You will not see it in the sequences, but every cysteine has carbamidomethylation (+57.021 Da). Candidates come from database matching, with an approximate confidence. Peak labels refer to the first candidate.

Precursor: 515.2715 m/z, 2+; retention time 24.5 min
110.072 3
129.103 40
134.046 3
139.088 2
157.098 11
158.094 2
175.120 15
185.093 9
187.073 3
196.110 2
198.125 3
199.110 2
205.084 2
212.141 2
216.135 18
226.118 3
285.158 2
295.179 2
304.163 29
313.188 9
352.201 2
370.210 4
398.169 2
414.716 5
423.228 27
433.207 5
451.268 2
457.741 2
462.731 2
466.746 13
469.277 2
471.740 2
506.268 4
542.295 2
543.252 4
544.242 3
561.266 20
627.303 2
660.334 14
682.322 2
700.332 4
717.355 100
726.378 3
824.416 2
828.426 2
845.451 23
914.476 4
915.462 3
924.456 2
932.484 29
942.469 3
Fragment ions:
ion	m/z
y1 +R	175.120
y2 +E	304.163
y3 +E	433.207
y4 +Q	561.266
y5 +V	660.334
y6 +G	717.355
y7 +K	845.451
y7++	423.228
y8 +S	932.484
y8++	466.746
b2 +PS	185.093
b3 +K	313.188
b4 +G	370.210
b5 +V	469.277
b7 +QE	726.378
y1-NH3	158.094
y4-H2O	543.252
y4-NH3	544.242
y6-NH3	700.332
y7-NH3	828.426
y7-NH3++	414.716
y8-H2O	914.476
y8-NH3	915.462
y8-H2O++	457.741
b3-H2O	295.179
b4-H2O	352.201
b5-H2O	451.268
a2	157.098
prec-H2O++	506.268
int. SK-H2O	198.125
int. SK	216.135
int. GVQ	285.158
Top hit: PSKGVQEER (prob. 0.99)
Chemical formula: C42H72N14O16 | Monoisotopic mass: 1028.5251 Da | Precursor error: +3.3 ppm | Matched intensity: 82% | Backbone bonds with an ion: 8 of 8 | From protein: Nuclear valosin-containing protein-like (NVL, O15381) | Organism: Homo sapiens | Observed mass: 1028.528 Da

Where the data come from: Biological source: Homo sapiens. These are HCD spectra.